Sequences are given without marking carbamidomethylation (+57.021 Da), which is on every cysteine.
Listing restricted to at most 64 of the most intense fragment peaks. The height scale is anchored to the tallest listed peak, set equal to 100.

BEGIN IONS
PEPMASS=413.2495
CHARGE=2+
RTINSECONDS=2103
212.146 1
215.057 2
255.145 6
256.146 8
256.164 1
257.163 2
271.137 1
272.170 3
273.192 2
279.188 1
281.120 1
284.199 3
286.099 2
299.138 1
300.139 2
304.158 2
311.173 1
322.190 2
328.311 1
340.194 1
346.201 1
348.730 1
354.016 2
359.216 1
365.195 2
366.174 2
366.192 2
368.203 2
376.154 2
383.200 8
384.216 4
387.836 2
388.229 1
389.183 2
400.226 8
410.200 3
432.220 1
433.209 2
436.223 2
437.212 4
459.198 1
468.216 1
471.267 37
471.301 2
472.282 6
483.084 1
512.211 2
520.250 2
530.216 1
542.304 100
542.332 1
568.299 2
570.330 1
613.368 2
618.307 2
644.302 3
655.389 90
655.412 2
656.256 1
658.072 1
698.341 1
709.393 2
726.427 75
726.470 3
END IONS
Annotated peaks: 272.170 y2+, 400.226 y3+, 471.267 y4+, 542.304 y5+, 655.389 y6+, 726.427 y7+, 284.199 b3+, 255.145 y2-NH3+, 383.200 y3-NH3+, 709.393 y7-NH3+, 256.164 internal ALA
Leading candidate: VALAAQPR
Est. probability: 0.99
Mods: none | Chemical formula: C36H64N12O10 | Monoisotopic mass: 824.4868 Da | Share of listed intensity explained: 76% | Protein: GTP-binding protein rho3 (rho3, O13928) | Protein positions: 181-188 | Taxon: Schizosaccharomyces pombe | Neutral mass: 824.484 Da | Order taken from the database: P7-R8

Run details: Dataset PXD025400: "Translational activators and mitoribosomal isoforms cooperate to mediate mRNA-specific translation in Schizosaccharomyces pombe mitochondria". Sample source (organism): Schizosaccharomyces pombe 927. The sample: material: mitochondria; extract: anti-cMyc immunoprecipitate. Proteolytic enzyme: trypsin. Recorded on timsTOF Pro.